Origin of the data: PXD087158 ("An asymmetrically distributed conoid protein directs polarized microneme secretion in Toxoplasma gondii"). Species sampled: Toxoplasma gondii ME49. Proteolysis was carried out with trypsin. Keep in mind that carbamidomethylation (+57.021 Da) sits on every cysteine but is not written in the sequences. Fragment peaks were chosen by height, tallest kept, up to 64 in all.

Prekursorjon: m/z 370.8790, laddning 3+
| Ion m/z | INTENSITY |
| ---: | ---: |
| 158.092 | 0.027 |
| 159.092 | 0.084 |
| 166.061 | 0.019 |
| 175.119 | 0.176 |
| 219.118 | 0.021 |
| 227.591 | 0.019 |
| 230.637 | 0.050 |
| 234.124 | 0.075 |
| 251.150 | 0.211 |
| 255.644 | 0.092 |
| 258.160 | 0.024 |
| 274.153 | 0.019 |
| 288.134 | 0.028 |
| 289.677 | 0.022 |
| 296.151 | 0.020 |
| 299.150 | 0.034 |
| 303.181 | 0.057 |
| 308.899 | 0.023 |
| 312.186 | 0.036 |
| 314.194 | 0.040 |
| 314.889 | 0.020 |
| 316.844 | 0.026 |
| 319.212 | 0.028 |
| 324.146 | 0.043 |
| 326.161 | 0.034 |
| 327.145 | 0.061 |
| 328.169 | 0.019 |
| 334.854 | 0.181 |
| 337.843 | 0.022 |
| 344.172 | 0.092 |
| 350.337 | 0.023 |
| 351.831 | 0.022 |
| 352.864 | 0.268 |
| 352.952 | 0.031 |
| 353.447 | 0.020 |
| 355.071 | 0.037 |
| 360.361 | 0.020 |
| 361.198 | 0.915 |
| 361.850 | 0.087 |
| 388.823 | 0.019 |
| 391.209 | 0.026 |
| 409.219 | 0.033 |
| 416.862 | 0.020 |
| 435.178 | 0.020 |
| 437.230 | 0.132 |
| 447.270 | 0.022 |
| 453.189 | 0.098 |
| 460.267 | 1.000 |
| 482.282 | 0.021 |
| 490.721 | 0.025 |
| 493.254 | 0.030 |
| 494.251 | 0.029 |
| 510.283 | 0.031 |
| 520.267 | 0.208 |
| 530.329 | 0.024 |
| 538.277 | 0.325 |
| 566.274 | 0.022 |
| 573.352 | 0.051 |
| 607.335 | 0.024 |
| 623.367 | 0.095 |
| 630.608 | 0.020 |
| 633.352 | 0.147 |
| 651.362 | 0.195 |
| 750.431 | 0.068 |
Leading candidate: LHWTLVWR
Probability: 99%
Modifications: none
Formula: C55H79N15O10
Theoretical neutral mass: 1109.6134 Da
Share of listed intensity explained: 69%
Bond coverage: 6 of 7
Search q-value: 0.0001
From protein: Ribosomal protein RPL24 (TGRH88_028180, A0A7J6K9H7)
Protein positions: 56-63
Taxon: Toxoplasma gondii
Precursor neutral mass: 1109.615 Da
Stretches of unproven order: L1-H2
Ion assignments: [(460.267, "y3"), (361.198, "y2"), (538.277, "b4"), (251.150, "b2"), (520.267, "b4-H2O"), (651.362, "b5"), (175.119, "y1"), (633.352, "b5-H2O"), (437.230, "b3"), (623.367, "a5"), (344.172, "y2-NH3"), (159.092, "W immonium"), (750.431, "b6"), (573.352, "y4"), (230.637, "y3(2+)"), (324.146, "internal HW"), (510.283, "a4"), (288.134, "internal WT"), (158.092, "y1-NH3"), (219.118, "b3(2+)"), (296.151, "internal HW-CO")]